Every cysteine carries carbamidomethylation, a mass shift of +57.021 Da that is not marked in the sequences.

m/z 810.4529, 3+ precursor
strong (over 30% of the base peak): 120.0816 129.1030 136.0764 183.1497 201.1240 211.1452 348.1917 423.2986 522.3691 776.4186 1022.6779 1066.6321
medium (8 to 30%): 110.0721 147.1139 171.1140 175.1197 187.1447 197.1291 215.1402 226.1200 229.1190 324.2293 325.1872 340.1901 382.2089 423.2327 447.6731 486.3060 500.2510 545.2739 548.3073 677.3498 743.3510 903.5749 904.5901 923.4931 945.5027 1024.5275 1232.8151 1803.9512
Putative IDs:
- VPLLVPGLNYPLETFVESLSNK (0.99)
Molecular formula: C114H181N25O33
Calculated monoisotopic mass: 2428.3254 Da
From protein: BBSome complex member BBS1 (BBS1, Q8NFJ9)
Order taken from the database: V1-P2, P6-N9, P11-E13, S18-L19, S20-N21
Annotated peaks: y1 at 147.11, y3 at 348.19, y5 at 548.31, y6 at 677.35, y7 at 776.42, y8 at 923.49, y9 at 1024.53, b2 at 197.13, b4 at 423.30, b5 at 522.37, b9 at 903.57, b10 at 1066.63, y1-H2O at 129.10, y17-H2O(2+) at 945.50, GL internal at 171.11, PL-CO internal at 183.15, SL internal at 201.12, PL internal at 211.15, VE internal at 229.12, PLL internal at 324.23, PLE internal at 340.19, PGLN internal at 382.21, PGLNY internal at 545.27, immonium F at 120.08, immonium Y at 136.08

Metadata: The sample material stems from Homo sapiens. Cleaved with trypsin. Fragmentation | HCD.